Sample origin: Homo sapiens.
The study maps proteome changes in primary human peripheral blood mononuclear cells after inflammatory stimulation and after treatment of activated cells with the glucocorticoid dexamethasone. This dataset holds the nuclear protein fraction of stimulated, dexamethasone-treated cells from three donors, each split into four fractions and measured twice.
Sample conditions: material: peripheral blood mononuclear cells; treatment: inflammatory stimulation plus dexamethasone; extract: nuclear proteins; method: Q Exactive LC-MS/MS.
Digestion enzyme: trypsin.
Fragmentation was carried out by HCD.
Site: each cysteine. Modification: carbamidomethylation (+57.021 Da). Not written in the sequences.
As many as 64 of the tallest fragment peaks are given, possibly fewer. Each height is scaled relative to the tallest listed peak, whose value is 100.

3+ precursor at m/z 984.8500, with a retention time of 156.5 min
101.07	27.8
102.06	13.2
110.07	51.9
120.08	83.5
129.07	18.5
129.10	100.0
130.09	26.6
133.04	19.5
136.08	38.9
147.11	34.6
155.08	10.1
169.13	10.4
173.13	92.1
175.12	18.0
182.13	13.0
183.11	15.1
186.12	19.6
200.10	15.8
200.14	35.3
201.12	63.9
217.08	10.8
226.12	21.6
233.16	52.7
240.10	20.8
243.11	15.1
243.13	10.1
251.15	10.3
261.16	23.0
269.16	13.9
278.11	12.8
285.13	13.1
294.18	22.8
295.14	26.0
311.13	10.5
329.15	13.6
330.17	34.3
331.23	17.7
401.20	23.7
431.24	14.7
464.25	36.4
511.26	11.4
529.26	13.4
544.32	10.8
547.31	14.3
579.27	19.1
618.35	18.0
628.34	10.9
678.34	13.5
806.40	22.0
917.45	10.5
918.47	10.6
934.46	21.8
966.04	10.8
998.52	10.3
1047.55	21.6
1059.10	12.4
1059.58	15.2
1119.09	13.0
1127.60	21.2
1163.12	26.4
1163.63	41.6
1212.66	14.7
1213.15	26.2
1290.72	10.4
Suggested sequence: SLEAQVAHADQQLRDLGKFQVATDALK, probable, 90%
Modified residues: none
Chemical formula: C128H210N38O42
Calculated monoisotopic mass: 2951.5465 Da
Cleavages seen: 11 of 26
Source protein: Nuclear mitotic apparatus protein 1 (NUMA1, Q14980)
Measured neutral mass: 2951.528 Da
Residues the ladder does not order: S1-L2, H8-D10, Q11-V21, T23-D24, A25-L26
Identified fragments:
imm. Q 101.07
imm. E 102.06
imm. H 110.07
imm. F 120.08
y1-H2O 129.10
y1-NH3 130.09
y1 147.11
a2 173.13
b2-H2O 183.11
internal GK 186.12
internal AQ 200.10
b2 201.12
internal TD 217.08
internal LE 243.13
internal EAQ-H2O 311.13
internal EAQ 329.15
b3 330.17
y3 331.23
b4 401.20
b5-H2O 511.26
b5 529.26
y5 547.31
y6 618.35
b6 628.34
y17++ 966.04
y20-NH3++ 1119.09
y20++ 1127.60
y21++ 1163.12
y21++ iso1 1163.63
y22++ 1212.66
y22++ iso1 1213.15